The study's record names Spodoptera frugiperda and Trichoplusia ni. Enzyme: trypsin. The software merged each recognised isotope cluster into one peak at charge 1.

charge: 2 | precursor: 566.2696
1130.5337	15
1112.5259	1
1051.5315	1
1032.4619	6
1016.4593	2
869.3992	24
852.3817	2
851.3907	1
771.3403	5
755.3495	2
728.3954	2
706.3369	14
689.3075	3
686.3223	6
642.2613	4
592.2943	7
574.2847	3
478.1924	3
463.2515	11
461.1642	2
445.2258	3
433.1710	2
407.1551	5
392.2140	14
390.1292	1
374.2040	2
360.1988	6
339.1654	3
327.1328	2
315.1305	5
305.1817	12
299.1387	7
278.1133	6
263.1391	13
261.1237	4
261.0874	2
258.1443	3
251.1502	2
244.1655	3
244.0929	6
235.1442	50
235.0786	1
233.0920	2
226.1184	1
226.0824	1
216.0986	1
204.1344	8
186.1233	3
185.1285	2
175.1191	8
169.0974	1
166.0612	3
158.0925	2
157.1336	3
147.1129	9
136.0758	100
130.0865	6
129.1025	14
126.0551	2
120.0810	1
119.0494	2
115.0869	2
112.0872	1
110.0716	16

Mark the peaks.
y1 +K: 147.11
y2 +G: 204.13
y3 +T: 305.18
y4 +S: 392.21
y5 +A: 463.25
y6 +E: 592.29
y7 +N: 706.34
y8 +Y: 869.40
y9 +Y: 1032.46
b2 +VY: 263.14
y1-H2O: 129.10
y1-NH3: 130.09
y2-H2O: 186.12
y4-H2O: 374.20
y6-H2O: 574.28
y7-NH3: 689.31
y8-H2O: 851.39
y8-NH3: 852.38
a2: 235.14
int(NE-CO): 216.10
int(NE-H2O): 226.08
int(NE): 244.09
int(YN): 278.11
int(YY-CO): 299.14
int(NEA): 315.13
int(YY): 327.13
int(YNE): 407.16
int(YNEA): 478.19
immonium Y: 136.08

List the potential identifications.
VYYNEASTGK 99%